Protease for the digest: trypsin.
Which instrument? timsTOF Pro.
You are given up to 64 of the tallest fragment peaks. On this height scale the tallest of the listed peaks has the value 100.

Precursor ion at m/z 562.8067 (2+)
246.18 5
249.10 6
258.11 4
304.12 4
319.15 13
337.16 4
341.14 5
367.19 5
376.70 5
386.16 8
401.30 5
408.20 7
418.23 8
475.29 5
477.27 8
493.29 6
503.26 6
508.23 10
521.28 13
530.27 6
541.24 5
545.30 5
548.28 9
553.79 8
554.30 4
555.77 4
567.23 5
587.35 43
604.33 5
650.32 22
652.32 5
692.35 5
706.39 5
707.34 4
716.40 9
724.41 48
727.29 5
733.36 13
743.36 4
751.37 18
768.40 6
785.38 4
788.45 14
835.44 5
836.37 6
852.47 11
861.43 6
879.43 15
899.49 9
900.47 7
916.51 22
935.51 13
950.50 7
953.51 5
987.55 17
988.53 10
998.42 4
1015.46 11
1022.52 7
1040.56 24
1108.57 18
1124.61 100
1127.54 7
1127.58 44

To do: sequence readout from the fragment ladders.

Taking the precursor at m/z 562.8067 with its charge of 2+, we get a neutral mass of 1123.599 Da.

We read the y series from the C-terminus, starting from water plus a proton (19.018):
y2 246.18: +227.16 = maybe K + V; order not shown
y4 475.29: +229.11 = maybe Q + T; order not shown
y5 604.33: +129.04 = E
y7 788.45: +184.12 = maybe A + L/I; order not shown
y8 916.51: +128.06 = Q
y9 987.55: +71.04 = A
Subtract the last y ion from the whole peptide (MH+): 137.06 = H

b series from the N-terminal end, starting value H+ (1.007):
b ion 337.16: +336.15 = an unassigned stretch
b ion 408.20: +71.04 = A
b ion 521.28: +113.08 = L/I
b ion 650.32: +129.04 = E
b ion 751.37: +101.05 = T
b ion 879.43: +128.06 = Q
Delta (MH+ - H2O - last b): 227.17 = maybe K + V; order not shown

Partial sequence: HAQALETQ(227.16 Da). Mass does not tell L from I, so L stands for either.

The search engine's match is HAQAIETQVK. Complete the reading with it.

VK accounts for the 227.16 gap (calc. 227.163).
Total: 1123.599 Da calculated, 1123.599 Da from the precursor.

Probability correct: 0.99
Peak identities: 246.18 = y2, 475.29 = y4, 604.33 = y5, 788.45 = y7, 916.51 = y8, 987.55 = y9, 337.16 = b3, 408.20 = b4, 521.28 = b5, 650.32 = b6, 751.37 = b7, 879.43 = b8, 899.49 = y8-NH3, 319.15 = b3-H2O, 733.36 = b7-H2O, 367.19 = b7-H2O++, 861.43 = b8-H2O, 493.29 = a5, 553.79 = precursor-H2O++, 554.30 = precursor-NH3++, 1124.61 = precursor